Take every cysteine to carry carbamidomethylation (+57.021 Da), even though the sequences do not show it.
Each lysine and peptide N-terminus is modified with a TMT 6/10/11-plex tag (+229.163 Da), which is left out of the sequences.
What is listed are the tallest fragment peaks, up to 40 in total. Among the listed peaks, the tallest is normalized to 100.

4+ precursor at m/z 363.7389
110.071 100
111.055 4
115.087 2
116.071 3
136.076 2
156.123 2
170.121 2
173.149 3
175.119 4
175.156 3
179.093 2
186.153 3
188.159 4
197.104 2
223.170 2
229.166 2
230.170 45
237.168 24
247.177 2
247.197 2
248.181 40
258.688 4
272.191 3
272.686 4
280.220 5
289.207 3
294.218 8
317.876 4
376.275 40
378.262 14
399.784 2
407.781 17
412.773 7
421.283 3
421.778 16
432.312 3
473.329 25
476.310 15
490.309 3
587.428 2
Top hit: KPASHPK - high, 95%
Chemical formula: C58[13C]12H117N14[15N]3O15 | Monoisotopic mass: 1450.9229 Da | Precursor mass error: +2.5 ppm | Intensity explained: 66% | Protein: H1.0 linker histone (LOC100699085, A0A669BKT5) | Residues: 19-25
Peaks accounted for:
110.071: immonium H
230.170: tag ion
237.168: y2(2+)
294.218: b1(2+)
376.275: y1
378.262: b3(2+)
412.773: b4-H2O(2+)
421.778: b4(2+)
473.329: y2
490.309: b5(2+)
587.428: b1

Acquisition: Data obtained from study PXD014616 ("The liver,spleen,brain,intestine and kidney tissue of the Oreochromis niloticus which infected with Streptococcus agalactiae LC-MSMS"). The origin of the sample is Oreochromis niloticus niloticus. The sample: fraction: 10. Digest: trypsin. Instrument = Q Exactive; fragmentation = HCD.